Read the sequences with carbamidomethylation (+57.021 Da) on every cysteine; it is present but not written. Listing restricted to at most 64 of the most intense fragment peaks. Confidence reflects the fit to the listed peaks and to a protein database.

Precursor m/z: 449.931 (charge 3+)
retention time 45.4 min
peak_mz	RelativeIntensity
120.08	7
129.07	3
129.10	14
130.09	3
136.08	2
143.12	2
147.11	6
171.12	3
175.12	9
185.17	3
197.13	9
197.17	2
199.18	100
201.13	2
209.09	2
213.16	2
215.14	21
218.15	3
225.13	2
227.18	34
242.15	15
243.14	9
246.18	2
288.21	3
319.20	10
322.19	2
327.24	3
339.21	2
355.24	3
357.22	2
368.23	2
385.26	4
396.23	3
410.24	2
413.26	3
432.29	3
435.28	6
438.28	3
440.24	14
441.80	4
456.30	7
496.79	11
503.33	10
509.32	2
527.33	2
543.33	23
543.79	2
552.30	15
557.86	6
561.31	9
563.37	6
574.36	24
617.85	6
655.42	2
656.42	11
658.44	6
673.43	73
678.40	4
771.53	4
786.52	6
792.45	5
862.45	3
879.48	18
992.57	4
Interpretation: LLEISNDKFIR
How sure: 0.99
Mods: none; Formula: C61H102N16O18; Calculated mass: 1346.7558 Da; Intensity explained: 49%; Bond coverage: 10 of 10; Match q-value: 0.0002; Protein's organism: Carnobacterium maltaromaticum; Measured neutral mass: 1346.771 Da
Fragment annotation:
  175.12 y1+
  288.21 y2+
  435.28 y3+
  563.37 y4+
  678.40 y5+
  792.45 y6+
  879.48 y7+
  440.24 y7++
  992.57 y8+
  496.79 y8++
  561.31 y9++
  617.85 y10++
  227.18 b2+
  862.45 y7-NH3+
  552.30 y9-H2O++
  199.18 a2+
  201.13 internal-IS
  215.14 internal-LE-CO
  225.13 internal-LE-H2O
  243.14 internal-LE
  120.08 imm F
Likely also present: AGLLSAPLR, charge 2, m/z 449.29; its peaks: b2+ 129.07, b3+ 242.15, b4+ 355.24, y3+ 385.26, y4+ 456.30, y5+ 543.33, y6+ 656.42

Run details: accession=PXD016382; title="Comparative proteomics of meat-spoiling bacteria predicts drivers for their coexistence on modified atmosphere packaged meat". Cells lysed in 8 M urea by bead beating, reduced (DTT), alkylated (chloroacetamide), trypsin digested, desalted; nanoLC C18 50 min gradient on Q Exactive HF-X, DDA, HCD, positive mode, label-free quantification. Experimental condition: material: bacterial cells; medium: meat simulation medium; time: exponential growth phase. Proteins were cut into peptides with trypsin. Precursors were fragmented using HCD; instrument: Q Exactive HF-X.